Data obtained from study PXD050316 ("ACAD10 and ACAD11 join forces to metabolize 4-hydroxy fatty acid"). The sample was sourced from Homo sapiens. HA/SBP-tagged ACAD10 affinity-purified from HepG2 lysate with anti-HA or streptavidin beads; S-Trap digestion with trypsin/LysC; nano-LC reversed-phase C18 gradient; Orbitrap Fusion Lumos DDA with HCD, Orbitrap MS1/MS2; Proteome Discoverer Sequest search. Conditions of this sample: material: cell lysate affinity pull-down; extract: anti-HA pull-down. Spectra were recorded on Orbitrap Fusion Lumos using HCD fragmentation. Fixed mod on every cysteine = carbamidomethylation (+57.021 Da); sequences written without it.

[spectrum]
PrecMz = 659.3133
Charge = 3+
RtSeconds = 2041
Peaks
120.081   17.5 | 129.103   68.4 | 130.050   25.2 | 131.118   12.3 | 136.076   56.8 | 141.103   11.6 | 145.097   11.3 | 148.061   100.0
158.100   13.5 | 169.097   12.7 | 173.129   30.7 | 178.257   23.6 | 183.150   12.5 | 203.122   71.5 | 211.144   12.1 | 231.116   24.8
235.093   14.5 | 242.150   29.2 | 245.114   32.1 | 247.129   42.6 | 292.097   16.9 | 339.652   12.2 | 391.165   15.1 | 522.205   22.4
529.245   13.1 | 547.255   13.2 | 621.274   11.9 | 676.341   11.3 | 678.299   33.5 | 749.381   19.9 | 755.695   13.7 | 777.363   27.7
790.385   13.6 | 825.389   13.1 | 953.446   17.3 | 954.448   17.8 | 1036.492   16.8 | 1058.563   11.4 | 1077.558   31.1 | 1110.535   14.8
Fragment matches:
- 120.081: imm F
- 130.050: y1-H2O
- 136.076: imm Y
- 148.061: y1
- 203.122: a2
- 231.116: b2
- 247.129: y2
- 292.097: internal-GSM(ox)
- 391.165: internal-VGSM(ox)
- 522.205: b5
- 621.274: b6
- 678.299: b7
- 777.363: b8
Peptide: MVGSM(ox)VGVYNGKTFNQVE
Estimated confidence: weak, 60%
Competing matches: M(ox)VGSMVGVYNGKTFNQVE (very weak, 30%)
These differ only in where the modification sits.
Protein: Small ribosomal subunit protein uS19 (RPS15, P62841); Position in protein: 89-106; Neutral mass: 1974.918 Da